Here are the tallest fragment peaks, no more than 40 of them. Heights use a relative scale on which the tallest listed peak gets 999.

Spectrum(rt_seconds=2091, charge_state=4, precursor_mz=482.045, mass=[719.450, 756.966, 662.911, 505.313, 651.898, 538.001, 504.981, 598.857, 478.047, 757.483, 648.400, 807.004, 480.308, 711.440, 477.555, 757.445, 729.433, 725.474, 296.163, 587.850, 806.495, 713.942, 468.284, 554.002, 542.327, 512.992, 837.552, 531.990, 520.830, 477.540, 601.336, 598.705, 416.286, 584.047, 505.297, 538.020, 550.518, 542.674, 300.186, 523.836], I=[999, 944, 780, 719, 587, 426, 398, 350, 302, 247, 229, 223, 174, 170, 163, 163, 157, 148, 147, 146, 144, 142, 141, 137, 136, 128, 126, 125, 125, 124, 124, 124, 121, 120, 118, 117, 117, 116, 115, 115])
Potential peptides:
- [+42.0106]-ASLVPLKEKKLMEVKLG (90%)
Modified residues: acetylation on the N-terminus
Monoisotopic mass: 1924.1431 Da
Matched intensity: 41%
Bond coverage: 5 of 16
Protein: ATP synthase F(0) complex subunit f, mitochondrial (Atp5mf, P56135)
Location: 2-18
Protein's organism: Mus musculus
Order not shown by the fragments: A1-L3, P5-L6, E8-E13, V14-G17
Matched peaks: y4 416.286; y10(2+) 587.850; y11(2+) +K 651.898; y13(2+) +PL 756.966; y13(3+) 504.981; y14(2+) +V 806.495; y14(3+) 538.001; b3-18 296.163; parent-18(4+) 477.540; int. PLKE 468.284; y13(3+) isotope 505.313; y14(2+) isotope 807.004

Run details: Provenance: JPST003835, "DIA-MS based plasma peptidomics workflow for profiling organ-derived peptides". Biological source: Mus musculus. Recorded for this sample: material: liver; extract: endogenous peptide extract. The peptides were analyzed without enzymatic digestion. Instrument for these spectra: timsTOF HT.